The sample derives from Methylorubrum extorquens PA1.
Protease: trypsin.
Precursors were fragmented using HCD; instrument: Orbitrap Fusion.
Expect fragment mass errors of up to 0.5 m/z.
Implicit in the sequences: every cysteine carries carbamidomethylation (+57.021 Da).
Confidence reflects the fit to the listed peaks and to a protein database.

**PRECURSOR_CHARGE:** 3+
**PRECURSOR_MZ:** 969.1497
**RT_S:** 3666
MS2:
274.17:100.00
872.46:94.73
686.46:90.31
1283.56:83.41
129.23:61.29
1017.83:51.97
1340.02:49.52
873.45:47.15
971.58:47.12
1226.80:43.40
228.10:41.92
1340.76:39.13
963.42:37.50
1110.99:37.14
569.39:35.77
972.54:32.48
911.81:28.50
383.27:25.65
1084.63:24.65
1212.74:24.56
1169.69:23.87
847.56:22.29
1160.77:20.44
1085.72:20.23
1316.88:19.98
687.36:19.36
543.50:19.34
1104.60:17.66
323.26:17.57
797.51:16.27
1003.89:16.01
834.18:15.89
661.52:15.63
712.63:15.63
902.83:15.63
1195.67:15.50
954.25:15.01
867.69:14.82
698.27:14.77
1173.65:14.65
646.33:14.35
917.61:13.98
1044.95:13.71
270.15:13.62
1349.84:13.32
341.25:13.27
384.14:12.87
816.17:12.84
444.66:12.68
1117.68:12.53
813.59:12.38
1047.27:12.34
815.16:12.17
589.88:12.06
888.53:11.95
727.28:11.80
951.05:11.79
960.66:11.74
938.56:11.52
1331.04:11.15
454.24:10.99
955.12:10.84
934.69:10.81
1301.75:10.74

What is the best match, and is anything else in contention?
VKLLDEDTEEEKTYQLVGEPEADVR, 99%

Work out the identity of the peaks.
274.17 (y2 +VR) | 686.46 (y6) | 872.46 (y8 +GE) | 971.58 (y9 +V) | 1084.63 (y10 +L) | 1212.74 (y11 +Q) | 867.69 (y15^2+) | 1047.27 (y18^2+ +TEE) | 1104.60 (y19^2+ +D) | 1226.80 (y21^2+ +DE) | 1340.02 (y23^2+ +LL) | 341.25 (b3 +VKL) | 454.24 (b4 +L) | 569.39 (b5 +D) | 813.59 (b7 +ED) | 1301.75 (b11) | 847.56 (b14^2+ +KTY) | 911.81 (b15^2+ +Q) | 1017.83 (b17^2+ +LV) | 1110.99 (b19^2+ +GE) | 1316.88 (b23^2+) | 797.51 (y7-H2O) | 1195.67 (y11-NH3) | 323.26 (b3-H2O) | 228.10 (b2 or b4^2+) | 1283.56 (y22^2+ or b11-H2O) | 963.42 (prec-H2O^3+) | 687.36 (y6 M+1) | 873.45 (y8 M+1) | 972.54 (y9 M+1) | 1085.72 (y10 M+1)

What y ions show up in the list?
y2, y6, y8, y9, y10, y11, y15, y18, y19, y21 and y23.

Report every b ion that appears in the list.
b3, b4, b5, b7, b11, b14, b15, b17, b19 and b23.